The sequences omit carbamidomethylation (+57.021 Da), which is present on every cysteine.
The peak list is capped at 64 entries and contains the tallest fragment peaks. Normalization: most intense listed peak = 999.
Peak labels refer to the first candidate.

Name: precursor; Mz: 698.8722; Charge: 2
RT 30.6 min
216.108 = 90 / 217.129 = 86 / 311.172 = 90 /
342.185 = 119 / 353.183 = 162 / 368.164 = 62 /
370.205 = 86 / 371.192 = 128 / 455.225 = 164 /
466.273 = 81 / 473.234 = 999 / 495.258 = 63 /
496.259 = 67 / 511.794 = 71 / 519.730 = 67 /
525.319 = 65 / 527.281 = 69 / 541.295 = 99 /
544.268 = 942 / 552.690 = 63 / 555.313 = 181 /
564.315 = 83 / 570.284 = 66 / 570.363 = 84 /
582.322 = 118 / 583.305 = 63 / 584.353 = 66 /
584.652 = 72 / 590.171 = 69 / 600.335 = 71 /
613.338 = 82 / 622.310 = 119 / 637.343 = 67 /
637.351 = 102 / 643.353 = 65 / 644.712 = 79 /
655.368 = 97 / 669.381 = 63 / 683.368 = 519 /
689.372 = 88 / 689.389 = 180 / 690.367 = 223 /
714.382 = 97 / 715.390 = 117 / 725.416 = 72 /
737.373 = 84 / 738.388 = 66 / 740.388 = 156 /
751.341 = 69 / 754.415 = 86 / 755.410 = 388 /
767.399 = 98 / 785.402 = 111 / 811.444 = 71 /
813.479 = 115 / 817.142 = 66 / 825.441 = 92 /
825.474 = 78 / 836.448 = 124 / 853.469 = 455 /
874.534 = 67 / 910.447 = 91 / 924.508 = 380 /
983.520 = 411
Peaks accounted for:
y5: 473.234
y6 +A: 544.268
y7 +V: 643.353
y8 +A: 714.382
y9 +A: 785.402
b3 +LEQ: 371.192
b6 +LQA: 683.368
b7 +A: 754.415
b8 +V: 853.469
b9 +A: 924.508
y5-H2O: 455.225
y9-H2O: 767.399
b3-H2O: 353.183
b4-H2O: 466.273
b7-NH3: 737.373
b8-NH3: 836.448
a8: 825.474
prec-NH3(2+): 690.367
internal-APAA: 311.172
internal-QLQ: 370.205
Best match: LEQLQAAVAPAATN
Probability correct: 90%
Modifications: none
Elemental formula: C60H101N17O21
Theoretical neutral mass: 1395.7358 Da
Explained intensity: 53%
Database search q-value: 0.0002
Termini: one end was not made by the enzyme
Residues whose order the peaks leave open: L1-Q3, L4-Q5, P10-N14

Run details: Sample source (organism): Caulobacter vibrioides NA1000. Sample conditions: strain: NA1000; medium: PYE. Proteins were subjected to digestion with trypsin. Which instrument? timsTOF Pro.